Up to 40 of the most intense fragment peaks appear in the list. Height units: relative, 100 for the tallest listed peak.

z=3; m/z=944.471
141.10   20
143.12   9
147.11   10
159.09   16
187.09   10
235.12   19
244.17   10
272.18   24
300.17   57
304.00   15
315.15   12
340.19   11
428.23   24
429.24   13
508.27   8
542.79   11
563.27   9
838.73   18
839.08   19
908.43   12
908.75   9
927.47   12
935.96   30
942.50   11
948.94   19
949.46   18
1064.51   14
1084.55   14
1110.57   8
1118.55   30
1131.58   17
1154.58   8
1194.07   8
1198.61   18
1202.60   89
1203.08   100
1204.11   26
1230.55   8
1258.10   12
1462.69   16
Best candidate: LWQPAPLEPLSHPDAGLESMVGEETK
Posterior probability: 90%
Theoretical neutral mass: 2830.3847 Da; Protein: Sorting nexin-4 (SNX4, A1A4L0); Protein positions: 11-36; Order not fixed by the main ion series: L1-W2, P4-A5, P6-E8, P9-H12, P13-V21, G22-T25
Peak assignments:
147.11,y1
159.09,immonium W
235.12,HP internal
272.18,a2
300.17,b2
315.15,WQ internal
340.19,PLE internal
428.23,b3
563.27,y5
948.94,y18++
1118.55,y21++
1154.58,b22-H2O++
1194.07,y23-NH3++
1202.60,y23++
1258.10,y24-NH3++
1462.69,y14

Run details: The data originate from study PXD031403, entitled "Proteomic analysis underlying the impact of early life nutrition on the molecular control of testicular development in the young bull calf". The sample under study is from Bos taurus. The sample: material: testes parenchyma. Protease for the digest: trypsin. Which instrument and fragmentation? Q Exactive and HCD.